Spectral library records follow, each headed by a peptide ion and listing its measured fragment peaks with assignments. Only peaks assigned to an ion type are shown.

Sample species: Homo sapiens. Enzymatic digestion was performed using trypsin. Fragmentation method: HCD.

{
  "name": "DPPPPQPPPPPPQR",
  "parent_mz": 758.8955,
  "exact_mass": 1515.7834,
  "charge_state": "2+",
  "m_z": [167.118, 185.091, 195.112, 213.086, 226.117, 292.128, 310.138, 323.169, 394.723, 407.190, 420.223, 443.249, 497.282, 517.274, 594.335, 604.330, 632.301, 652.857, 691.385, 701.384, 788.438, 885.490, 996.517, 1013.554, 1110.601, 1207.655, 1304.711],
  "relInt": [1, 6, 6, 11, 4, 10, 16, 7, 5, 5, 19, 25, 2, 4, 3, 54, 11, 100, 8, 11, 11, 62, 1, 3, 27, 23, 7],
  "ion": ["internal PP-CO", "a2", "internal PP", "b2", "internal PQ", "b3-H2O", "b3", "internal PPQ", "y7^2", "b4", "internal PPPQ", "y8^2", "y4", "internal PPPPQ", "y5", "y11^2", "b6", "y12^2", "y6", "y13^2", "y7", "y8", "y9-NH3", "y9", "y10", "y11", "y12"]
}
Posterior probability: 99%